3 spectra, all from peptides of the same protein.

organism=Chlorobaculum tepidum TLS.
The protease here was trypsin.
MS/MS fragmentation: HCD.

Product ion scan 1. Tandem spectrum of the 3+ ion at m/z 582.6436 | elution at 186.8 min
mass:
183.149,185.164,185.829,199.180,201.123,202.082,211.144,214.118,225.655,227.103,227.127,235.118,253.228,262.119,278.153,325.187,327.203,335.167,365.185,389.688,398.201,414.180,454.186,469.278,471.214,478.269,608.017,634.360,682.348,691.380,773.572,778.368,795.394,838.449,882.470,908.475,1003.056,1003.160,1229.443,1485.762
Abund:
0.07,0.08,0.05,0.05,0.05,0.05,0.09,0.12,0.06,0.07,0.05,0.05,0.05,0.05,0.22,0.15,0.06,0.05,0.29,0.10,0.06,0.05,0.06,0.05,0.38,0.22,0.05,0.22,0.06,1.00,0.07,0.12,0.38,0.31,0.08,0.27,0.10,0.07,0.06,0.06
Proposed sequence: WFHPLNLFGGVLSMK (confidence 99%)
Explained peaks: int PL-CO at 183.149 | int LS at 201.123 | int PL at 211.144 | int GGV at 214.118 | b3-H2O²⁺ at 227.103 | int HP at 235.118 | int FGG at 262.119 | y2 at 278.153 | int PLN at 325.187 | int GGVL at 327.203 | y3 at 365.185 | b6-NH3²⁺ at 389.688 | b6²⁺ at 398.201 | b3 at 471.214 | y4 at 478.269 | y6 at 634.360 | y7 at 691.380 | b6-NH3 at 778.368 | b6 at 795.394 | y8 at 838.449 | b7 at 908.475

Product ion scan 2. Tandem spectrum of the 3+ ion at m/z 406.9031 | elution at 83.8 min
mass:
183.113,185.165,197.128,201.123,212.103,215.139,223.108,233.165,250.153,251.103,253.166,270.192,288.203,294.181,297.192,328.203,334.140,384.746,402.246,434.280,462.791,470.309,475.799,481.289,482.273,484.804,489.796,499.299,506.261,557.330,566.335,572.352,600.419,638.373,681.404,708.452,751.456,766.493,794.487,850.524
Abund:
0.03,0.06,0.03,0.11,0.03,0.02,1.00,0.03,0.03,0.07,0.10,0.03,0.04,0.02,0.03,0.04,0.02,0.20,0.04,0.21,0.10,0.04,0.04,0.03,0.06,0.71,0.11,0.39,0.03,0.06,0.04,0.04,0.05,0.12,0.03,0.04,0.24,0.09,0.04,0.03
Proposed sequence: SYTVIRPGGLR (confidence 99%)
Explained peaks: int TV-H2O at 183.113 | int TV at 201.123 | int PGG at 212.103 | a2 at 223.108 | y5²⁺ at 250.153 | b2 at 251.103 | y2-H2O at 270.192 | y2 at 288.203 | y6²⁺ at 328.203 | b3-H2O at 334.140 | y7²⁺ at 384.746 | y4 at 402.246 | y8²⁺ at 434.280 | int TVIR at 470.309 | y9-H2O²⁺ at 475.799 | y5-NH3 at 482.273 | y9²⁺ at 484.804 | y5 at 499.299 | y10-H2O²⁺ at 557.330 | y10²⁺ at 566.335 | y6-NH3 at 638.373 | y7-NH3 at 751.456 | y8-NH3 at 850.524

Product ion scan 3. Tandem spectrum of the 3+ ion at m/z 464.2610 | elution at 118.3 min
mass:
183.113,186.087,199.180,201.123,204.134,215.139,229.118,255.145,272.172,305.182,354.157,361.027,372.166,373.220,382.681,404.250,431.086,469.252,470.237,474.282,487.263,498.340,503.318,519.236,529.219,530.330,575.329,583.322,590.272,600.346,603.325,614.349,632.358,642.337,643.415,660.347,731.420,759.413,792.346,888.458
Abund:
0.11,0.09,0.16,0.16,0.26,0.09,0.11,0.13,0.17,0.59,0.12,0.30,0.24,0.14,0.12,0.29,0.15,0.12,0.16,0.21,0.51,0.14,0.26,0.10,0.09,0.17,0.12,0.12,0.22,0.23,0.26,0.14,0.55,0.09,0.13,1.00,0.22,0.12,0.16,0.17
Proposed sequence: RLFGEGVEVVTGK (confidence 99%)
Explained peaks: int VT-H2O at 183.113 | int VT at 201.123 | y2 at 204.134 | int VE at 229.118 | y3 at 305.182 | y4 at 404.250 | b4 at 474.282 | y5 at 503.318 | a5 at 575.329 | b5 at 603.325 | y6-H2O at 614.349 | y6 at 632.358 | b6-H2O at 642.337 | b6 at 660.347 | a7 at 731.420 | b7 at 759.413 | b8 at 888.458

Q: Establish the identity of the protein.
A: NAD(P)-binding domain-containing protein (CT2065, Q8KAU0).

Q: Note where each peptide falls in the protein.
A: RLFGEGVEVVTGK (47-59), WFHPLNLFGGVLSMK (125-139), SYTVIRPGGLR (156-166).

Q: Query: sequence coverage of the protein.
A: Coverage 17% (39/233 residues).